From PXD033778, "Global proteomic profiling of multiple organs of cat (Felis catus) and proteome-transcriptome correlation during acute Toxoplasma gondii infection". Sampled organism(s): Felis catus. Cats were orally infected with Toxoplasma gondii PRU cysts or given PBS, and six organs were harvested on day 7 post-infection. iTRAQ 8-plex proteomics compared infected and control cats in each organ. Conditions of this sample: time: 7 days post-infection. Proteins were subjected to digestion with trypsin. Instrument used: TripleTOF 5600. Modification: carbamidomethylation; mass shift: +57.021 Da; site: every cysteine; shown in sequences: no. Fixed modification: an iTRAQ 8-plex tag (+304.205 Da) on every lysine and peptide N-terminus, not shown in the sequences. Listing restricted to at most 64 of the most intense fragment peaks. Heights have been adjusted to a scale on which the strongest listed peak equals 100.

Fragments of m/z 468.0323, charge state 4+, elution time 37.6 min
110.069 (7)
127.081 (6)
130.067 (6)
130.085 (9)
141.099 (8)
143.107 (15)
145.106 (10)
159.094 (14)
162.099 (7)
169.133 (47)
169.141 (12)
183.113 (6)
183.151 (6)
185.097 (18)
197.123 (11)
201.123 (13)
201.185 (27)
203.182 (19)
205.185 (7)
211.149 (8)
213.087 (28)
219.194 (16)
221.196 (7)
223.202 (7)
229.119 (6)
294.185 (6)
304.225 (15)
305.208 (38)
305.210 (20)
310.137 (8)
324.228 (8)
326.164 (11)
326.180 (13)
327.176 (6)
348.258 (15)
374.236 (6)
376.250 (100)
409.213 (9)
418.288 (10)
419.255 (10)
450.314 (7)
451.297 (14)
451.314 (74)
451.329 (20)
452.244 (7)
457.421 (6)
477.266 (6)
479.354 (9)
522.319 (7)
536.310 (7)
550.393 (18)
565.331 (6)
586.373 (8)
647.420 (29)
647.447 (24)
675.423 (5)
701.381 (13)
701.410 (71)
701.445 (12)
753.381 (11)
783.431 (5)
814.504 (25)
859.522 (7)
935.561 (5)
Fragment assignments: 451.314 = y1 +K; 550.393 = y2 +V; 647.447 = y3 +P; 324.228 = y3²⁺; 859.522 = y5 +PD; 376.250 = b1 +A; 701.410 = b4 +PLD; 814.504 = b5 +I; 348.258 = a1; 294.185 = int. PVP; 409.213 = int. PVPD; 536.310 = int. PLDIP
Likeliest peptide: APLDIPVPDPVK (good)
Molecular formula: C73[13C]14H145N19[15N]2O23
Mass error: -12.4 ppm
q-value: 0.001
Source protein: Proteasome activator complex subunit 1 (PSME1, A0ABI7ZZE2)
Organism: Felis catus
Order not shown by the fragments: P2-D4, P6-V7, P8-D9